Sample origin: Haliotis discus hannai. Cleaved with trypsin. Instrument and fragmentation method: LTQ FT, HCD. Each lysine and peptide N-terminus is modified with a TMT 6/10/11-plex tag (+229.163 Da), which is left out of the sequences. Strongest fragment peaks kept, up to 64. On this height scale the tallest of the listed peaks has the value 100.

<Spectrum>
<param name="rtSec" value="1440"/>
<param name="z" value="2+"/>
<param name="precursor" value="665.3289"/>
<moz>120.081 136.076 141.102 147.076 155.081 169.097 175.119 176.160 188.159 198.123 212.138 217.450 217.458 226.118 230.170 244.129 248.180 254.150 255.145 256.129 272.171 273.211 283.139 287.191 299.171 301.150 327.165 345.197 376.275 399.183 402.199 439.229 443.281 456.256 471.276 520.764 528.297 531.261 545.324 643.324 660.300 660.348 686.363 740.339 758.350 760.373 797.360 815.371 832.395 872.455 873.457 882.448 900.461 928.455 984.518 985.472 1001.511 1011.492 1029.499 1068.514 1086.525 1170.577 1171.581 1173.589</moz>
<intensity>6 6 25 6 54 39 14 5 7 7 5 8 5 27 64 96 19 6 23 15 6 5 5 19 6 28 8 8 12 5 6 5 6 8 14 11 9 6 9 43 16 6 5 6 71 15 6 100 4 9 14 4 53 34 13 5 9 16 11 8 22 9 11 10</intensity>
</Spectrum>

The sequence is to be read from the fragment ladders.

The precursor, m/z 665.3289 with charge state 2+, has neutral mass 1328.643 Da.

y ladder, read from the C-terminal end, beginning with water plus a proton (19.018):
y? 147.076: +128.058 = a mass that would fit Q, or A + G
y? 244.129: +97.053 = P
y? 301.150: +57.021 = G
y? 402.199: +101.049 = T
Delta mass, final y ion to intact peptide (MH+): 927.45 = a gap, left open

Stepping through the b ions from the N-terminus, beginning from a proton (1.007):
b1 287.191: +286.184 = G with the terminal +229.16
b3 471.276: +184.085 = a mass that would fit P + S
b4 528.297: +57.021 = G
b5 643.324: +115.027 = D
b6 758.350: +115.026 = D
b7 815.371: +57.021 = G
b8 928.455: +113.084 = L/I
b9 1029.499: +101.044 = T
b10 1086.525: +57.026 = G
Whole peptide (MH+, less water) minus the last b ion: 225.11 = a mass that would fit P + Q

Together the steps give G[184.085]GDDGLTGP[128.058], with each open stretch written as its mass. Mass does not tell L from I, so L stands for either.

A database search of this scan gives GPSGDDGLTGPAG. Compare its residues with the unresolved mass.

PS weighs 184.085, for the gap of 184.085.
AG weighs 128.059, for the gap of 128.058.
The whole peptide comes to 1328.641 Da, against 1328.643 measured.

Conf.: confident, 99%
Fragment matches: b7 (815.371); y3 (244.129); b6 (758.350); cleaved tag (230.170); internal GP (155.081); a8 (900.461); b5 (643.324); internal PA (169.097); b8 (928.455); y4 (301.150); y3-H2O (226.118); internal PA-CO (141.102); b10 (1086.525); b1 (287.191); b9-H2O (1011.492); internal TGP (256.129); b3 (471.276); b9 (1029.499); b4 (528.297); a9 (1001.511); b10-H2O (1068.514); internal TGPA (327.165); b7-H2O (797.360); y5 (402.199); b6-H2O (740.339); y2 (147.076); a3 (443.281); y4-H2O (283.139)